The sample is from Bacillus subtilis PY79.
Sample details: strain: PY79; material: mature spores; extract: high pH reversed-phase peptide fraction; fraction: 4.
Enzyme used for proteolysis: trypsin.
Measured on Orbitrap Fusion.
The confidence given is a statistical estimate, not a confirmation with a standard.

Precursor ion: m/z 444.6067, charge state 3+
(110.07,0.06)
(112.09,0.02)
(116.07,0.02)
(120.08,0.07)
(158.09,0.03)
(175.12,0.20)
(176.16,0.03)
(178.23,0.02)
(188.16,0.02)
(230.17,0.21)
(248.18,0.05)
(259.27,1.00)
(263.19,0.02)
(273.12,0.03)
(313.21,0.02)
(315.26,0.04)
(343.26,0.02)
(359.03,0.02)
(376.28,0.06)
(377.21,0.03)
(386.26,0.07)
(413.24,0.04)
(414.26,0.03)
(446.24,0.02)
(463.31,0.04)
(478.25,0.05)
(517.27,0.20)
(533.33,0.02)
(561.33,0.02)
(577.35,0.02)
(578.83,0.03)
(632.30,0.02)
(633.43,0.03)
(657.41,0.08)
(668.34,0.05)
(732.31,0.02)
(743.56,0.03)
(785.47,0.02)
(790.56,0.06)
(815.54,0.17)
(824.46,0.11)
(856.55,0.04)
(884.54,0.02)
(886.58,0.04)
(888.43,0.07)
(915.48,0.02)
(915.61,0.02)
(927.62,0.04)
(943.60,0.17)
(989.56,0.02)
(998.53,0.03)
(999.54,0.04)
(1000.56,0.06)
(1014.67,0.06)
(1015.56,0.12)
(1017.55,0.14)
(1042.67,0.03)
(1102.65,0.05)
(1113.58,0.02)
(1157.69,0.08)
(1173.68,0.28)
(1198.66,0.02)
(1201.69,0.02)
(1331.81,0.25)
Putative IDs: {"(tmt)-LK(tmt)DAGVDR": 0.99}
Modified residues: a TMT 6/10/11-plex tag on the N-terminus and a TMT 6/10/11-plex tag on K2
Theoretical neutral mass: 1330.7974 Da
Precursor error: +0.6 ppm
Intensity explained: 34%
Bonds covered: 7 of 7
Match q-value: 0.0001
Protein match: Biotin synthase (bioB, P53557)
Position in protein: 155-162
Neutral mass: 1330.798 Da
Order taken from the database: none
Ions assigned:
112.09: R-NH3 immonium
158.09: y_1-NH3
175.12: y_1
230.17: cleaved tag
273.12: y_2-NH3
315.26: a_1
343.26: b_1
446.24: y_4
517.27: y_5
632.30: y_6
815.54: b_3
886.58: b_4
915.61: a_5
943.60: b_5
989.56: y_7
1014.67: a_6
1042.67: b_6
1157.69: b_7
1331.81: precursor